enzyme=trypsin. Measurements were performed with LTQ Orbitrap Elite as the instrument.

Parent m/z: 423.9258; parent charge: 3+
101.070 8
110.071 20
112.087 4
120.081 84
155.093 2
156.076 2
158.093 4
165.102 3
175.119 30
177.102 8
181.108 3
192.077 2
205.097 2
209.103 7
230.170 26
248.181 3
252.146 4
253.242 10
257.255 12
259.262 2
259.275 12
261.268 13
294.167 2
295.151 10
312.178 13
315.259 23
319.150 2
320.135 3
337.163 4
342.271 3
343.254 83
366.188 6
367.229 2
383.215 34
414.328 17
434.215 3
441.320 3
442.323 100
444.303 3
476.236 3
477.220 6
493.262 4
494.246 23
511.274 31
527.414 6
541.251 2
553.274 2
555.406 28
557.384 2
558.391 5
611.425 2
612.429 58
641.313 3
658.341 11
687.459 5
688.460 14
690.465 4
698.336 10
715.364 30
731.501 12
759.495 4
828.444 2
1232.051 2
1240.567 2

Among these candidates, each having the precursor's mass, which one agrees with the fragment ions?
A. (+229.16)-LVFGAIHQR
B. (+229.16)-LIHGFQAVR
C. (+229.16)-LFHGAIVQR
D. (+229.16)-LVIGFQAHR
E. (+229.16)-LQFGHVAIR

Candidate D, (+229.16)-LVIGFQAHR.

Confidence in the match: very high, 99%
Peak assignments: {"175.12": "y1+", "312.18": "y2+", "383.22": "y3+", "511.27": "y4+", "658.34": "y5+", "715.36": "y6+", "828.44": "y7+", "343.25": "b1+", "442.32": "b2+", "555.41": "b3+", "612.43": "b4+", "759.50": "b5+", "158.09": "y1-NH3+", "294.17": "y2-H2O+", "295.15": "y2-NH3+", "366.19": "y3-NH3+", "493.26": "y4-H2O+", "494.25": "y4-NH3+", "641.31": "y5-NH3+", "698.34": "y6-NH3+", "315.26": "a1+", "414.33": "a2+", "527.41": "a3+", "731.50": "a5+", "177.10": "internal GF-CO", "181.11": "internal AH-CO", "205.10": "internal GF", "209.10": "internal AH", "337.16": "internal QAH", "101.07": "Q immonium", "110.07": "H immonium", "112.09": "R-NH3 immonium", "120.08": "F immonium", "230.17": "whole tag"}